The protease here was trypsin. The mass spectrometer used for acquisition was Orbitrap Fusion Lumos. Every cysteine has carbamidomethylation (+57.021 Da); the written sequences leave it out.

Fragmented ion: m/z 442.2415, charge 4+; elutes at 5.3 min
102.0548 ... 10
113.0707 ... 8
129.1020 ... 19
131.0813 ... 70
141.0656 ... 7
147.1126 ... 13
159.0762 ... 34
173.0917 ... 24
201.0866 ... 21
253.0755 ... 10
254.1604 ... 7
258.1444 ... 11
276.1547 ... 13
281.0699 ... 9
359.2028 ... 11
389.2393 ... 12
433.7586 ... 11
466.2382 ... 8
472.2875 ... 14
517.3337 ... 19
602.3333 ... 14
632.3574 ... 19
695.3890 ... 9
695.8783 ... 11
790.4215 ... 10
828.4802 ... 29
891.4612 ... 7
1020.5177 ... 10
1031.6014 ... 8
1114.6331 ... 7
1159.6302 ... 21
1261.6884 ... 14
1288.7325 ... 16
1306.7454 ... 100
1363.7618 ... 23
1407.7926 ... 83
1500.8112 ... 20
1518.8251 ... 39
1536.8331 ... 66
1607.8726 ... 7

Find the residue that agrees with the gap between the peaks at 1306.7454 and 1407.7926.
Spacing 101.0472 -> threonine (T), residue mass 101.0477.

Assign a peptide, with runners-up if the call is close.
ASAETPRPQPVDKLEK
P(correct): 0.99

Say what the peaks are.
Imm-E 102.05; y1-18 129.10; a2 131.08; b2-18 141.07; y1 147.11; b2 159.08; AE-28 internal 173.09; AE internal 201.09; PR internal 254.16; y2-18 258.14; y2 276.15; y3 389.24; y4 517.33; y5 632.36; y12-18(2+) 695.39; y7 828.48; y11-18 1288.73; y11 1306.75; y12 1407.79; y13-18 1518.83; y13 1536.83; y14 1607.87

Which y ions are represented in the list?
y1, y2, y3, y4, y5, y7, y11, y12, y13 and y14.

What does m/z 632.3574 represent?
Ion y5 is the peak at m/z 632.3574: the last 5 residues (DKLEK), charge 1+.